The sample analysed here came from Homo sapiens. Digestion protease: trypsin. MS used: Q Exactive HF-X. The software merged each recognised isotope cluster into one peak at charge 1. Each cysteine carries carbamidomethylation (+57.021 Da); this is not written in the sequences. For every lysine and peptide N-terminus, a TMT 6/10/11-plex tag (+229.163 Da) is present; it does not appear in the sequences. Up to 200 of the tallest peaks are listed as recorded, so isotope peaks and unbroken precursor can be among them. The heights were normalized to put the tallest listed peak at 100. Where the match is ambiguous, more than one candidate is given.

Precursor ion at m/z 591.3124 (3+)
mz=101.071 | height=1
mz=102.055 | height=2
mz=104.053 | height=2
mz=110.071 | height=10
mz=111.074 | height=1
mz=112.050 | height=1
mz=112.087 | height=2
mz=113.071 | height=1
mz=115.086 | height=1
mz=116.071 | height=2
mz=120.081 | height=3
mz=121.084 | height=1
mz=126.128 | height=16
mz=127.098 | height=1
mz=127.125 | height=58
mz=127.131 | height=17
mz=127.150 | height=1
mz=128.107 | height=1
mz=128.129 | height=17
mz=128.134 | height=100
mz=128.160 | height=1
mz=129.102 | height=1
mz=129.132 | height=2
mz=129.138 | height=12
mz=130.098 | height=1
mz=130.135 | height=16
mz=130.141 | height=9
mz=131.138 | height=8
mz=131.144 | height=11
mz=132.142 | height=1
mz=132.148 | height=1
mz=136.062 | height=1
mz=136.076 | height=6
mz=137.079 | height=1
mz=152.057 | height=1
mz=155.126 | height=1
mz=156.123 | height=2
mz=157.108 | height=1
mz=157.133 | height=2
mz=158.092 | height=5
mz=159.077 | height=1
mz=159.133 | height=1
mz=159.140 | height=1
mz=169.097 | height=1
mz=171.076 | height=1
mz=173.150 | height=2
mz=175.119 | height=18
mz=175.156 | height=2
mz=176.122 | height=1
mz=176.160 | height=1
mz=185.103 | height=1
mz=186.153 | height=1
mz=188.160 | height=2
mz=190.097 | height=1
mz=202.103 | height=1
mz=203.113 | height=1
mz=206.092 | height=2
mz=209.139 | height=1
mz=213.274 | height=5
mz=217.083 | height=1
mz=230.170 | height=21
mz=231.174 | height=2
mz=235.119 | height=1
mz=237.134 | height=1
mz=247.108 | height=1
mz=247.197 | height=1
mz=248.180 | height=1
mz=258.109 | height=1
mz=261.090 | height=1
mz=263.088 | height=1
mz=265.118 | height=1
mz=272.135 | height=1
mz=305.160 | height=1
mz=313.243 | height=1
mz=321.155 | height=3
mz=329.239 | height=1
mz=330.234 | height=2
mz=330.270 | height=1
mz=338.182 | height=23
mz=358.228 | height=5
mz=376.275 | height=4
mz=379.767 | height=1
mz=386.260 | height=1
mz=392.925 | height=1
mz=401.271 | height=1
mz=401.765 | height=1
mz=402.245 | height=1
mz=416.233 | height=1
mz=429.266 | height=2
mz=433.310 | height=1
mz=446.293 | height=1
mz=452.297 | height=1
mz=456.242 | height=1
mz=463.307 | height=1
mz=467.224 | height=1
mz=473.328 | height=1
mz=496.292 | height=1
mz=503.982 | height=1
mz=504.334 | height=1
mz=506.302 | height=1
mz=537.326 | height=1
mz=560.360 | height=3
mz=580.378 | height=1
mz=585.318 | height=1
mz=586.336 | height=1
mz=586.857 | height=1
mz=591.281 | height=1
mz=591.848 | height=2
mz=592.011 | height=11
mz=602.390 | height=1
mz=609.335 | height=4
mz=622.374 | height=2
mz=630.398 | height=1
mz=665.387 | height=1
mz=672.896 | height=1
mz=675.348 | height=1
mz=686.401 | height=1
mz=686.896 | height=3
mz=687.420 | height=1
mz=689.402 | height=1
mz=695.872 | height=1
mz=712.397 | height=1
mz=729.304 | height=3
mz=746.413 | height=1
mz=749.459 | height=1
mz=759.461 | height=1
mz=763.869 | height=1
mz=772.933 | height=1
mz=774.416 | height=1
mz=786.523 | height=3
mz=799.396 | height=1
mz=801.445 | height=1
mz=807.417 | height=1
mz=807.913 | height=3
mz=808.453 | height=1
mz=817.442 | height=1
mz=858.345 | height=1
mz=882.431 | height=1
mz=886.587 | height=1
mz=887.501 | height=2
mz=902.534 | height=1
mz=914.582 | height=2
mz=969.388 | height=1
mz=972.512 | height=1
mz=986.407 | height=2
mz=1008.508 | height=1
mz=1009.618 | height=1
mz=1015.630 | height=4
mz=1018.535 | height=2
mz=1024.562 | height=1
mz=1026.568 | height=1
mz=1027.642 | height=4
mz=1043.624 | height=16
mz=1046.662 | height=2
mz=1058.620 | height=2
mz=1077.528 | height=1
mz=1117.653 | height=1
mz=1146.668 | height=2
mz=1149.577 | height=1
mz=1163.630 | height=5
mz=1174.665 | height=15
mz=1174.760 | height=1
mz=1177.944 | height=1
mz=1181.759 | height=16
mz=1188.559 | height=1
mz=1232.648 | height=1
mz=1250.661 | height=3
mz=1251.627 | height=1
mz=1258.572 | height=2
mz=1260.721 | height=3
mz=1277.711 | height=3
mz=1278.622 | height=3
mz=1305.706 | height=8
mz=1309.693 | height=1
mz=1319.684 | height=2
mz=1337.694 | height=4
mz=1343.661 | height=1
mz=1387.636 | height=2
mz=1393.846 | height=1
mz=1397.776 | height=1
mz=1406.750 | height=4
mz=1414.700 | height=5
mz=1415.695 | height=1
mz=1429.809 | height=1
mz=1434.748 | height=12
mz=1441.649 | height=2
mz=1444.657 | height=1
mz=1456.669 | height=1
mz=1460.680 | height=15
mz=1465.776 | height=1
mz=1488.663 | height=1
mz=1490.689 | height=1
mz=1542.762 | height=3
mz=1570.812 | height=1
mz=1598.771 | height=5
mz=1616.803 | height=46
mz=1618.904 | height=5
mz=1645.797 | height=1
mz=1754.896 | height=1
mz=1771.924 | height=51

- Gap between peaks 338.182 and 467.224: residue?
  With a residue mass of 129.043, glutamate (E) matches the gap of 129.042.

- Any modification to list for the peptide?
  Nope.

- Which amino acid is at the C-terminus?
  R, that is, arginine.

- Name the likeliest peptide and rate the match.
  QAKQEMMEYR (almost certain, 99%)

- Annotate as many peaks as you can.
    101.071 imm(Q)
  102.055 imm(E)
  104.053 imm(M)
  112.087 imm(R-17)
  126.128 tag reporter
  127.125 tag reporter
  127.131 tag reporter
  128.129 tag reporter
  128.134 tag reporter
  129.132 tag reporter
  129.138 tag reporter
  130.135 tag reporter
  130.141 tag reporter
  131.138 tag reporter
  131.144 tag reporter
  132.142 tag reporter+i
  132.148 tag reporter+i
  136.076 imm(Y)
  137.079 imm(Y)+i
  157.108 y1-18
  158.092 y1-17
  175.119 y1
  176.122 y1+i
  230.170 cleaved tag
  231.174 cleaved tag+i
  321.155 y2-17
  330.234 a1
  338.182 y2
  358.228 b1
  401.271 a2
  429.266 b2
  467.224 y3
  686.401 int. AKQE
  729.304 y5
  786.523 b3
  858.345 y6
  886.587 a4
  914.582 b4
  969.388 y7-17
  986.407 y7
  1015.630 a5
  1043.624 b5
  1146.668 a6
  1174.665 b6
  1277.711 a7
  1305.706 b7
  1343.661 y8
  1406.750 a8
  1414.700 y9
  1415.695 y9+i
  1434.748 b8
  1771.924 parent